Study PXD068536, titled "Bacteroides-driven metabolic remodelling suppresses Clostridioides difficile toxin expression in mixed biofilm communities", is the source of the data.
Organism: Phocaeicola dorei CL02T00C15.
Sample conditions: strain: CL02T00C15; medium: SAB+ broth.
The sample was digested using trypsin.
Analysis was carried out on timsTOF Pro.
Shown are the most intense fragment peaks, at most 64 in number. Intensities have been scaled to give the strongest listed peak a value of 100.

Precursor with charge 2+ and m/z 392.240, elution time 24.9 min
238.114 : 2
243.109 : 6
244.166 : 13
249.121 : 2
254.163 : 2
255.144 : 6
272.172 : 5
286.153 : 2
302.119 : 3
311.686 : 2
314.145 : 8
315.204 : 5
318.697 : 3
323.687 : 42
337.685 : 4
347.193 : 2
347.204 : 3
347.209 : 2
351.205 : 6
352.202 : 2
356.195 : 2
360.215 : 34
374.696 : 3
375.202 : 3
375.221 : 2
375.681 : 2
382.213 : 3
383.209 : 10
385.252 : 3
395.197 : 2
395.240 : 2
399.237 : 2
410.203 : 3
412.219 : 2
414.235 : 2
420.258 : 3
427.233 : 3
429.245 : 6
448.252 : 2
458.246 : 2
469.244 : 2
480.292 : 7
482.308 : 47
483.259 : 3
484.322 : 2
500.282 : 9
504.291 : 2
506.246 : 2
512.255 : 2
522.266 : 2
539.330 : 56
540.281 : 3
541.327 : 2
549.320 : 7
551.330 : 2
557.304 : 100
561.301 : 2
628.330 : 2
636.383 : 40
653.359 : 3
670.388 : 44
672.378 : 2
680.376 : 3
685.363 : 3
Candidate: LLGANAPK, 0.99
Monoisotopic mass: 782.4650 Da
Bonds covered: 6 of 7
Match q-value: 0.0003
Source protein: SusD/RagB family nutrient-binding outer membrane lipoprotein (E1J06_18920, A0A4R4HEP0)
Organism: Phocaeicola dorei
Residues the ladder does not order: P7-K8
Matched peaks: 244.166 y2 | 315.204 y3 | 429.245 y4 | 500.282 y5 | 557.304 y6 | 670.388 y7 | 412.219 y4-NH3 | 483.259 y5-NH3 | 540.281 y6-NH3 | 653.359 y7-NH3 | 243.109 internal GAN | 314.145 internal GANA | 356.195 internal LGAN